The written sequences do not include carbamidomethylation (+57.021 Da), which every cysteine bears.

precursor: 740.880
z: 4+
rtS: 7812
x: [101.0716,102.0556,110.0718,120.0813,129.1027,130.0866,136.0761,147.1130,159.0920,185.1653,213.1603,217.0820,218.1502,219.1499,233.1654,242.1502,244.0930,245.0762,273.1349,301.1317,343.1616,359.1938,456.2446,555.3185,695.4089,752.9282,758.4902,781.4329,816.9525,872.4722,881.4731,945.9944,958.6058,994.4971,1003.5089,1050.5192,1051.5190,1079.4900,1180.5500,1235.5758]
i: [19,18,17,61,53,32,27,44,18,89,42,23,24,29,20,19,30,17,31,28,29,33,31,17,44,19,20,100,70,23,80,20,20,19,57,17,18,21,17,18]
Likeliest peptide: LVQDVANNTN[Deamidated]EEAGDGTTTATVLARSIAK
Probability correct: 0.80
Other contenders: LVQDVANN[Deamidated]TNEEAGDGTTTATVLARSIAK 0.05; LVQDVAN[Deamidated]NTNEEAGDGTTTATVLARSIAK 0.05
Too few site-determining ions to place the modification firmly.
Protein's organism: Homo sapiens
Fragment matches (first sequence): Q immonium = 101.0716, E immonium = 102.0556, y1-H2O = 129.1027, y1-NH3 = 130.0866, y1 = 147.1130, a2 = 185.1653, b2 = 213.1603, internal-TN[Deamidated] = 217.0820, y2 = 218.1502, internal-QD = 244.0930, internal-N[Deamidated]E = 245.0762, internal-VQD = 343.1616, b4 = 456.2446, b5 = 555.3185, y14²⁺ = 695.4089, y15²⁺ = 752.9282, y7 = 758.4902, y16²⁺ = 781.4329, y17²⁺ = 816.9525, y18-H2O²⁺ = 872.4722, y18²⁺ = 881.4731, y19²⁺ = 945.9944, y9 = 958.6058, y20-H2O²⁺ = 994.4971, y20²⁺ = 1003.5089

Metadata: The sample originates from Homo sapiens. Proteolytic enzyme: trypsin. The fragments were produced by HCD.